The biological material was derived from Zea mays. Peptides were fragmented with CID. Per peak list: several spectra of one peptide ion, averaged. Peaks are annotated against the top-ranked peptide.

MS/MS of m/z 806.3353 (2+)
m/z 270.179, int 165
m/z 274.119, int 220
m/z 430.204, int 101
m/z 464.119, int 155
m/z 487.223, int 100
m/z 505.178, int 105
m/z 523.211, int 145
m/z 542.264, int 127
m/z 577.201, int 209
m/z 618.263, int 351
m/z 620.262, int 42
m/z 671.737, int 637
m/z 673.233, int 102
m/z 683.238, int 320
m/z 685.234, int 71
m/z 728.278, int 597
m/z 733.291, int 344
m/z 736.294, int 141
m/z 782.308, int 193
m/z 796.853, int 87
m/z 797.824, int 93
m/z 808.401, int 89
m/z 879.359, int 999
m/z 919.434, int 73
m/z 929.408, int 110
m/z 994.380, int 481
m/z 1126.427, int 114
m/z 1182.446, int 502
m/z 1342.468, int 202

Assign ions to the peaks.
{"y4": 523.211, "y5 +C[Carbamidomethyl]": 683.238, "y6 +V": 782.308, "y7 +P": 879.359, "y8 +D": 994.380, "y10 +GM": 1182.446, "y11 +C[Carbamidomethyl]": 1342.468, "y11++": 671.737, "y12++ +I": 728.278, "b3 +GVI": 270.179, "b4 +C[Carbamidomethyl]": 430.204, "b5 +G": 487.223, "b6 +M": 618.263, "b7 +D": 733.291, "b9 +PV": 929.408, "int. IC[Carbamidomethyl]": 274.119, "int. C[Carbamidomethyl]GMD": 464.119}

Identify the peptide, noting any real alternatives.
GVIC[Carbamidomethyl]GMDPVC[Carbamidomethyl]C[Carbamidomethyl]ESK
Estimated probability: 0.99

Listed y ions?
y4, y5, y6, y7, y8, y10, y11 and y12.